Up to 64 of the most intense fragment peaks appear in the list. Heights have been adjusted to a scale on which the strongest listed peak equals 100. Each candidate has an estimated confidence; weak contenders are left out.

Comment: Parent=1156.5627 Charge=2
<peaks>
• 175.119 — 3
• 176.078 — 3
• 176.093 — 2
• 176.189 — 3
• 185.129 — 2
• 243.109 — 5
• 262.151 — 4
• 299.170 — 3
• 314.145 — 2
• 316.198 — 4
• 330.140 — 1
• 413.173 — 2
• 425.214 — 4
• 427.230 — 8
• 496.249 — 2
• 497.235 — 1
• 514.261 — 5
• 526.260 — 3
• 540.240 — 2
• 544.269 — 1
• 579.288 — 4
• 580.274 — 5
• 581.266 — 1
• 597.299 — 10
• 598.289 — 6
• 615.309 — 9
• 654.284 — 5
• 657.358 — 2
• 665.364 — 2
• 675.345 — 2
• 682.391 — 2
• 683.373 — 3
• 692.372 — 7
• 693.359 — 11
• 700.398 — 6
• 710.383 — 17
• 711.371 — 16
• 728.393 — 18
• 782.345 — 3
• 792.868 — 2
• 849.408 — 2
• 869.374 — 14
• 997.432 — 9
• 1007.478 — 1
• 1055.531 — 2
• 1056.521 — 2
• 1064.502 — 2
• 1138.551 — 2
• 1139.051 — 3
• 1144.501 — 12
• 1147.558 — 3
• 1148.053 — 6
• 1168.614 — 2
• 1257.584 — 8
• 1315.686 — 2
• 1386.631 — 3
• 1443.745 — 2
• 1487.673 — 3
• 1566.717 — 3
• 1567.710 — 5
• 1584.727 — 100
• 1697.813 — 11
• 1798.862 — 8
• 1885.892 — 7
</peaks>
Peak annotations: [(175.119, "y1"), (262.151, "y2"), (425.214, "y3"), (540.240, "y4"), (654.284, "y5"), (782.345, "y6"), (869.374, "y7"), (997.432, "y8"), (1144.501, "y9"), (1257.584, "y10"), (1386.631, "y11"), (1487.673, "y12"), (1584.727, "y13"), (792.868, "y13(2+)"), (1697.813, "y14"), (849.408, "y14(2+)"), (1798.862, "y15"), (1885.892, "y16"), (1007.478, "y17(2+)"), (1064.502, "y18(2+)"), (185.129, "b2"), (299.170, "b3"), (427.230, "b4"), (514.261, "b5"), (615.309, "b6"), (728.393, "b7"), (1055.531, "b10"), (1168.614, "b11"), (1315.686, "b12"), (1443.745, "b13"), (1566.717, "y13-H2O"), (1567.710, "y13-NH3"), (496.249, "b5-H2O"), (497.235, "b5-NH3"), (597.299, "b6-H2O"), (598.289, "b6-NH3"), (710.383, "b7-H2O"), (711.371, "b7-NH3"), (700.398, "a7"), (1147.558, "p-H2O(2+)"), (1148.053, "p-NH3(2+)"), (243.109, "NQ internal"), (314.145, "ANQ internal"), (330.140, "NQS internal")]
Putative IDs:
1. LANQSTLPTELFQSQNDYSR (prob. 99%)
Mods: none | Theoretical neutral mass: 2311.1081 Da | Protein's organism: Schizosaccharomyces pombe | Residues the ladder does not order: L1-A2

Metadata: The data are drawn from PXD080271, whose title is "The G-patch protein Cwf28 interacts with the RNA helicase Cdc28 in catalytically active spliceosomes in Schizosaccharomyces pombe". The sample comes from Schizosaccharomyces pombe. Digest: trypsin. How were the spectra acquired? On LTQ Orbitrap Elite, using HCD.